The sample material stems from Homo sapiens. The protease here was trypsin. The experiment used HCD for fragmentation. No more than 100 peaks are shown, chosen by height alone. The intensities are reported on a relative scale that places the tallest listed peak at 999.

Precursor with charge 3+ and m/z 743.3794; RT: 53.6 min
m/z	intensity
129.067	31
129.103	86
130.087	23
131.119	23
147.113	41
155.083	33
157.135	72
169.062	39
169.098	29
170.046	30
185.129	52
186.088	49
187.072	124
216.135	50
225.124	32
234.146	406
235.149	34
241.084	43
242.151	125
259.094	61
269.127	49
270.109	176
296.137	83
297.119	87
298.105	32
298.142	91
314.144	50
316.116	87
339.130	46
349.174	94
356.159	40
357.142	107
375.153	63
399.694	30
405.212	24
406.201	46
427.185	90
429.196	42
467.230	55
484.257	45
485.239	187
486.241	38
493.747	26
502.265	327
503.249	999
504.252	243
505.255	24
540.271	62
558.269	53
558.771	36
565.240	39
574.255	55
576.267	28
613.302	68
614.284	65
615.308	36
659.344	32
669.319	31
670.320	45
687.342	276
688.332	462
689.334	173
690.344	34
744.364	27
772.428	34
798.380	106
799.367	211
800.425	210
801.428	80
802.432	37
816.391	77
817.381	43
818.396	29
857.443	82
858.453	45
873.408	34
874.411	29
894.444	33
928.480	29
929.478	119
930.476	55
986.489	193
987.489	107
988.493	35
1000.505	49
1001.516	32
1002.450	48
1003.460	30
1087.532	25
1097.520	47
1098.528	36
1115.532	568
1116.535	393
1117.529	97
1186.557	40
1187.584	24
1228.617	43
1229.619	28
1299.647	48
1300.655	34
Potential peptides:
- LPAEEFLGEELALQGQPGN(+0.98)SK (probable)
Modifications: deamidation on N19
Molecular formula: C98H154N24O35
Theoretical neutral mass: 2227.1008 Da
Matched intensity: 83%
Cleavages seen: 15 of 20
Source protein: Zinc finger and BTB domain-containing protein 39 (ZBTB39, O15060)
Residues the ladder does not order: L1-E5, G15-Q16
Assigned peaks: y1 147.113 | y2 234.146 | y3 349.174 | y4 406.201 | y5 503.249 | y7 688.332 | y8 816.391 | y9 929.478 | y10 1000.505 | b5 540.271 | b6 687.342 | b7 800.425 | b8 857.443 | b9 986.489 | b10 1115.532 | b11 1228.617 | b12 1299.647 | y1-18 129.103 | y1-17 130.087 | y2-18 216.135 | y5-18 485.239 | y6-18 613.302 | y6-17 614.284 | y7-18 670.320 | y8-18 798.380 | y8-17 799.367 | y8-18(2+) 399.694 | b6-18 669.319 | b10-18 1097.520 | a6 659.344 | a7 772.428 | a10 1087.532 | int. PG 155.083 | int. LA-28 157.135 | int. GE-18 169.062 | int. PA 169.098 | int. LA 185.129 | int. QG 186.088 | int. GE 187.072 | int. EE-18 241.084 | int. LQ 242.151 | int. EE 259.094 | int. PGN(+0.98) 270.109 | int. GEE-18 298.105 | int. PAE 298.142 | int. GEE 316.116 | int. PGN(+0.98)S 357.142 | int. PAEE 427.185 | int. PAEEF 574.255 | y2 iso1 235.149 | y5-18 iso1 486.241 | y5 iso1 504.252 | y5 iso2 505.255 | y7 iso1 689.334 | y7 iso2 690.344 | b7 iso1 801.428 | b7 iso2 802.432 | b8 iso1 858.453 | y9 iso1 930.476 | b9 iso1 987.489 | b9 iso2 988.493 | y10 iso1 1001.516 | b10-18 iso1 1098.528 | b10 iso1 1116.535 | b10 iso2 1117.529 | b11 iso1 1229.619 | b12 iso1 1300.655